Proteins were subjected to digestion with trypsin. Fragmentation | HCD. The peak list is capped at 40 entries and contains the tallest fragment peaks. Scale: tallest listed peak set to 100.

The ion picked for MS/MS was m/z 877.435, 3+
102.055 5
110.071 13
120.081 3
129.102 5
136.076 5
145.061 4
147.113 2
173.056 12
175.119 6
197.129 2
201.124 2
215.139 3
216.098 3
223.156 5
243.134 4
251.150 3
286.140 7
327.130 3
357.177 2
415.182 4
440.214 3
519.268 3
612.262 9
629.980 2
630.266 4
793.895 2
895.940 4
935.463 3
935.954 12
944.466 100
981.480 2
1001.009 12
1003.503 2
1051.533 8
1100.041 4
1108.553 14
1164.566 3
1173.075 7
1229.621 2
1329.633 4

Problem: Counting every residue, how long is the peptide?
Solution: Length: 22 residues.

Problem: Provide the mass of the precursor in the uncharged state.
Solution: Neutral mass: 2629.283 Da; formula: (m/z − 1.00728) × 3.

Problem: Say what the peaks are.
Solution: y1 +R 175.119, y4 +SWA 519.268, y8 981.480, y11 +PNH 1329.633, y13^2 +TR 793.895, y15^2 +GF 895.940, y16^2 +P 944.466, y17^2 +I 1001.009, y18^2 +T 1051.533, y19^2 +N 1108.553, y20^2 +E 1173.075, y21^2 +L 1229.621, b1 +[Carbamyl]-E 173.056, b2 +L 286.140, b3 +E 415.182, y16-NH3^2 935.954, y20-NH3^2 1164.566, b5-H2O 612.262, a1 145.061, internal TI-H2O 197.129, internal TI 215.139, internal NT 216.098, internal LE 243.134, internal LEN 357.177, imm. E 102.055, imm. H 110.071, imm. F 120.081, imm. Y 136.076

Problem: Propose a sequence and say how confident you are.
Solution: [Carbamyl]-ELENTIPGFTRPNHGYLESWAR, probability 90%

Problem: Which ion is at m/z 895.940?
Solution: m/z 895.940 is assigned as y15^2, that is, the last 15 residues (GFTRPNHGYLESWAR), charge 2+.